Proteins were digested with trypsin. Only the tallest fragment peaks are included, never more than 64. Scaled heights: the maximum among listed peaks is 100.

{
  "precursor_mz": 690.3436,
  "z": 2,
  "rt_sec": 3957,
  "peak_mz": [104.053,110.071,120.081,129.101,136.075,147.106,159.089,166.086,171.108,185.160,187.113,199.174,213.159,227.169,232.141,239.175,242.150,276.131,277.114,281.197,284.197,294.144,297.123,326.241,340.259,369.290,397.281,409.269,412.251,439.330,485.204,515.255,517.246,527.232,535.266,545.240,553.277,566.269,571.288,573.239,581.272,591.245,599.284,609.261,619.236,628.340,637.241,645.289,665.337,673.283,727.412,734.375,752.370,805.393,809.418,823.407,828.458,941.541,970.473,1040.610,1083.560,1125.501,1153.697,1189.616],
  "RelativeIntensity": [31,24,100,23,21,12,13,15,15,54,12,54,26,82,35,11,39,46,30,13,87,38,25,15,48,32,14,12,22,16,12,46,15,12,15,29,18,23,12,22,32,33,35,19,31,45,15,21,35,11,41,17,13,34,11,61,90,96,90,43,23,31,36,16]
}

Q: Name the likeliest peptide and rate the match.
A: ASHGGGVVSAFIMF (near certain)

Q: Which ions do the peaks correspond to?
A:
ion	m/z
M immonium	104.053
H immonium	110.071
F immonium	120.081
y1	166.086
b7	566.269
b8	665.337
b9	752.370
b10-18	805.393
b10	823.407
b11	970.473
b12	1083.560

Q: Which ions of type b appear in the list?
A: b7, b8, b9, b10, b11 and b12.

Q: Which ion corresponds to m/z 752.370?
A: The m/z 752.370 peak is b9, meaning the first 9 residues (ASHGGGVVS), charge 1+.

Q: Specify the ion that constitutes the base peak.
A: That peak, m/z 120.081, is F immonium: the immonium ion of phenylalanine.